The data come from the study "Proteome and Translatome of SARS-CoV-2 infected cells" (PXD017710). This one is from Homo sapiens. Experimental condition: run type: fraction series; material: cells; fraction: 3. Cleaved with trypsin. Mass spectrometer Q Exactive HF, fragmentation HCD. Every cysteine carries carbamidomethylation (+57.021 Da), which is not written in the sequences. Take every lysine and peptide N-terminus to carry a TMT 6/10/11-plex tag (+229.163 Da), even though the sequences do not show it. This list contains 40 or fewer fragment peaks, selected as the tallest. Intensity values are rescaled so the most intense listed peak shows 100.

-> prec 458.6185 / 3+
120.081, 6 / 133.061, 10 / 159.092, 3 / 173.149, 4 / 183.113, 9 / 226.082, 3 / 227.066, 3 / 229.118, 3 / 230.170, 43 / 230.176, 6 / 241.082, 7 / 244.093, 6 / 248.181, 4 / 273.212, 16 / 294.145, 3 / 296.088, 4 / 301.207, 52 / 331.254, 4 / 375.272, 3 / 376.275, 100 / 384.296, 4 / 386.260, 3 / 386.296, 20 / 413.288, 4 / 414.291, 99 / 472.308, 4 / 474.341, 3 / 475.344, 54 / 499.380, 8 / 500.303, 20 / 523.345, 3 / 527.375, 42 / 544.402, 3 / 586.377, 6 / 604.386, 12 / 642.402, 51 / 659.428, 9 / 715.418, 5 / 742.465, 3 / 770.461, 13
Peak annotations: 229.118 internal-ID; 230.170 intact tag; 244.093 internal-DQ; 273.212 a1; 301.207 b1; 376.275 y1; 386.296 a2; 414.291 b2; 475.344 y2; 499.380 a3; 527.375 b3; 586.377 y3-H2O; 604.386 y3; 642.402 b4; 715.418 y4-NH3; 742.465 a5; 770.461 b5
Match: ALIDQEVK
Confidence in the match: firm
Lower-ranked matches: nothing close
Modifications: only the fixed ones
Formula: C56[13C]8H110N12[15N]2O18
Monoisotopic mass: 1372.8332 Da
Precursor error: +0.4 ppm
Backbone bonds with an ion: 7 of 7
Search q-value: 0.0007
Source protein: Acyl-protein thioesterase 1 (LYPLA1, O75608)
Residues: 98-105
Neutral mass: 1372.834 Da
Order not fixed by the main ion series: none